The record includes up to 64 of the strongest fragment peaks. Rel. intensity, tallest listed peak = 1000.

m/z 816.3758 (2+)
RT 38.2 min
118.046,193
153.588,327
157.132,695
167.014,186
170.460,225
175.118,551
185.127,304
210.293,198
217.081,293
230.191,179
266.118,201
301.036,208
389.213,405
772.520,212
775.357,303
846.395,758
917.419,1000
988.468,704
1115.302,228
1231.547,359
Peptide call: ALSEDQAAAQEEVDR (prob. 99%)
Modifications: none; Explained intensity: 71%; Cleavages seen: 8 of 14; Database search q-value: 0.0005; Source protein: Putative RND efflux system, membrane fusion protein (NITMOv2_0021, A0A0K2G6B4); Measured neutral mass: 1630.737 Da; Residues the ladder does not order: A1-L2, S3-E4, D5-Q6, Q10-E12, V13-D14
Peak labels:
118.046,193 (?)
153.588,327 (?)
157.132,695 (a2)
167.014,186 (?)
170.460,225 (?)
175.118,551 (y1)
185.127,304 (b2)
210.293,198 (?)
217.081,293 (int SE)
230.191,179 (?)
266.118,201 (?)
301.036,208 (?)
389.213,405 (y3)
772.520,212 (?)
775.357,303 (y6)
846.395,758 (y7)
917.419,1000 (y8)
988.468,704 (y9)
1115.302,228 (?)
1231.547,359 (y11)

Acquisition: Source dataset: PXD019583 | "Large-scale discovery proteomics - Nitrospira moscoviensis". The sample was sourced from Nitrospira moscoviensis. Proteolysis: trypsin. Tandem mass spectra were obtained on Q Exactive.